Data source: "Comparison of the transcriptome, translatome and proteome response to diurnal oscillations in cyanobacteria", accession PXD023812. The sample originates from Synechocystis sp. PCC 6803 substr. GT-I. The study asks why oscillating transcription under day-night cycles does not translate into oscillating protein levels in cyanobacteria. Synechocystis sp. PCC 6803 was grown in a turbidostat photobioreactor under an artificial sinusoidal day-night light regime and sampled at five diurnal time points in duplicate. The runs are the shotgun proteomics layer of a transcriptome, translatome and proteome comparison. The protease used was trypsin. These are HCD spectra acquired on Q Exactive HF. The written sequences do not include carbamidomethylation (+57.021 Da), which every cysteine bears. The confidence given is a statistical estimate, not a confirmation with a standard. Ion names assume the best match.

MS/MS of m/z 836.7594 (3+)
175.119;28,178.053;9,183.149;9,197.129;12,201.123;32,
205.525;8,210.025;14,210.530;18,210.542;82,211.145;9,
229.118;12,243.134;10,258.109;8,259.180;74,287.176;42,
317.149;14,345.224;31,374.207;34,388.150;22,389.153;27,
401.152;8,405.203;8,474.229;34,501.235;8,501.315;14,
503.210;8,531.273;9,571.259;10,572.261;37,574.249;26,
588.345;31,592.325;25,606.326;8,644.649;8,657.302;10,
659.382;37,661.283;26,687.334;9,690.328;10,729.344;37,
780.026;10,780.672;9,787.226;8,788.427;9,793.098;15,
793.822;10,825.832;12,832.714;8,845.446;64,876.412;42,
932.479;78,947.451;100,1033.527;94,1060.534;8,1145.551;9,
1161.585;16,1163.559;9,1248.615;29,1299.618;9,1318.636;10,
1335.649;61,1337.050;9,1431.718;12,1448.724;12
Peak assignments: 175.119 is y(1) +R, 345.224 is y(3) +GI, 501.315 is y(5) +GV, 588.345 is y(6) +S, 659.382 is y(7) +A, 788.427 is y(8) +E, 845.446 is y(9) +G, 932.479 is y(10) +S, 1033.527 is y(11) +T, 1161.585 is y(12) +Q, 1248.615 is y(13) +S, 1335.649 is y(14) +S, 1448.724 is y(15) +L, 287.176 is b(2) +[Delta:H(2)C(2)]-FL, 374.207 is b(3) +S, 729.344 is b(6) +PEE, 876.412 is b(7) +F, 947.451 is b(8) +A, 1060.534 is b(9) +I, 1431.718 is y(15)-NH3, 259.180 is a(2), 201.123 is int(LS), 258.109 is int(GEA), 503.210 is int(PEEF), 574.249 is int(PEEFA), 687.334 is int(PEEFAI)
Rank 1: [Delta:H(2)C(2)]-FLSPEEFAILSSQTSGEASGVGIR
Estimated probability: 0.85
Not ruled out: none of these [0.15]
Modifications: an acetaldehyde adduct on the N-terminus
Bonds covered: 18 of 23
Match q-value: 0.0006
Source protein: Carboxyl-terminal-processing protease (ctpB, P75023)
Species: Synechocystis sp.
Neutral mass: 2507.256 Da